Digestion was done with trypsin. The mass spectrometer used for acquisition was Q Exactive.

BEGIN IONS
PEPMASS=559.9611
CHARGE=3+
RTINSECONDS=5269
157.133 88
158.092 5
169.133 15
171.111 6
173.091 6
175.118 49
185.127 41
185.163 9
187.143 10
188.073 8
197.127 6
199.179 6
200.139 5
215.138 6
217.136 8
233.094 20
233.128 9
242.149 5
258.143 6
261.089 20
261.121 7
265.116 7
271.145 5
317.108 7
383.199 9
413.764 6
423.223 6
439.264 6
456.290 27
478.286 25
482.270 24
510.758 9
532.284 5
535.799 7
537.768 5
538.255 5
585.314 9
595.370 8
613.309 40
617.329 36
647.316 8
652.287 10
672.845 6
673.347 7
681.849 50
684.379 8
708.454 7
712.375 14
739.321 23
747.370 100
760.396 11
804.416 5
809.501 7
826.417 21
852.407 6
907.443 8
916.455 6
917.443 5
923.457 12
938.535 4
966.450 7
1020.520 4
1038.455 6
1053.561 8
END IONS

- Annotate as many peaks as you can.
  m/z 175.118: y1 +R
m/z 456.290: y4 +PAL
m/z 413.764: y7++ +TLR
m/z 478.286: y8++ +E
m/z 535.799: y9++ +D
m/z 617.329: y10++ +Y
m/z 681.849: y11++ +E
m/z 747.370: y12++ +M
m/z 185.127: b2 +AL
m/z 158.092: y1-NH3
m/z 439.264: y4-NH3
m/z 595.370: y5-NH3
m/z 708.454: y6-NH3
m/z 809.501: y7-NH3
m/z 938.535: y8-NH3
m/z 1053.561: y9-NH3
m/z 672.845: y11-H2O++
m/z 157.133: a2
m/z 187.143: internal-TL-CO
m/z 197.127: internal-TL-H2O
m/z 215.138: internal-TL
m/z 233.094: internal-ME-CO
m/z 261.089: internal-ME
m/z 673.347: y11-H2O++ M+1

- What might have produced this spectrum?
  {"ALMEYDETLRPALR": "99%"}

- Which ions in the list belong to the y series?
  y1, y4, y7, y8, y9, y10, y11 and y12.

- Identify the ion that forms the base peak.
  The ion y12++ gives the peak at m/z 747.370; it corresponds to the last 12 residues (MEYDETLRPALR), charge 2+.

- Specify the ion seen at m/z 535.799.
  m/z 535.799 is identified as y9++, representing the last 9 residues (DETLRPALR), charge 2+.

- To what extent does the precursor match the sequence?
  The expected m/z is 559.9591, making the error +3.5 ppm.